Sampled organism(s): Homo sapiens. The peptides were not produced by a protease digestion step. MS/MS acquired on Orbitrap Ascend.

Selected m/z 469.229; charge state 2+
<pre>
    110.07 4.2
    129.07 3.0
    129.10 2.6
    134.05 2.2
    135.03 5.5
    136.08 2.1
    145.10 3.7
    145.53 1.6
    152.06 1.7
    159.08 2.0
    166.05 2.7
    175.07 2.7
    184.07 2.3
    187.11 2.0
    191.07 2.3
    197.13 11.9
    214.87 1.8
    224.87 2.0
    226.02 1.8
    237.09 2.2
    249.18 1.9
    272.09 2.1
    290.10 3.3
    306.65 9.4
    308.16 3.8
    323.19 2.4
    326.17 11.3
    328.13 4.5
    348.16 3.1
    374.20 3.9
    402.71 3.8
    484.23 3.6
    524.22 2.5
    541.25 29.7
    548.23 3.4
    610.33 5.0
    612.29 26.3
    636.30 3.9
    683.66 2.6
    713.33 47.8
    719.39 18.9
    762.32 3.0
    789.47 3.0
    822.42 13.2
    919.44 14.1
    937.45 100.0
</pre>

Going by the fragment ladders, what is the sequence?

The 2+ precursor ion, m/z 469.229, has neutral mass 936.443 Da.

Beginning at water plus a proton (19.018), read the y ions from the C-terminus:
y1 134.05: +115.03 = D
y2 191.07: +57.02 = G
y3 328.13: +137.06 = H
y4 484.23: +156.10 = R
y5 541.25: +57.02 = G
y6 612.29: +71.04 = A
y7 713.33: +101.04 = T
Last y -> MH+ (whole peptide): 224.12 = a stretch that the mass alone does not identify

Series: b; read from: N-terminus; start: a proton (1.007):
b 326.17: +325.16 = a stretch that the mass alone does not identify
b 610.33: +284.16 = a gap (could be Q + R, in either order)
Whole peptide (MH+, less water) minus the last b ion: 309.11 = a stretch that the mass alone does not identify

These steps get as far as [224.12]TAGRHGD, leaving the gaps open.

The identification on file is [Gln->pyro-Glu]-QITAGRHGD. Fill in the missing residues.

[Gln->pyro-Glu]-QI weighs 224.116, for the gap of 224.12.
Total: 936.441 Da calculated, 936.443 Da from the precursor.

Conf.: 0.99
Ions assigned:
| m/z | ion |
|---|---|
| 110.07 | imm(H) |
| 129.07 | internal AG |
| 134.05 | y1 |
| 191.07 | y2 |
| 197.13 | a2 |
| 306.65 | y6(2+) |
| 308.16 | b3-18 |
| 326.17 | b3 |
| 328.13 | y3 |
| 348.16 | y7-18(2+) |
| 374.20 | b7(2+) |
| 402.71 | b8(2+) |
| 484.23 | y4 |
| 524.22 | y5-17 |
| 541.25 | y5 |
| 610.33 | b6 |
| 612.29 | y6 |
| 713.33 | y7 |
| 937.45 | prec |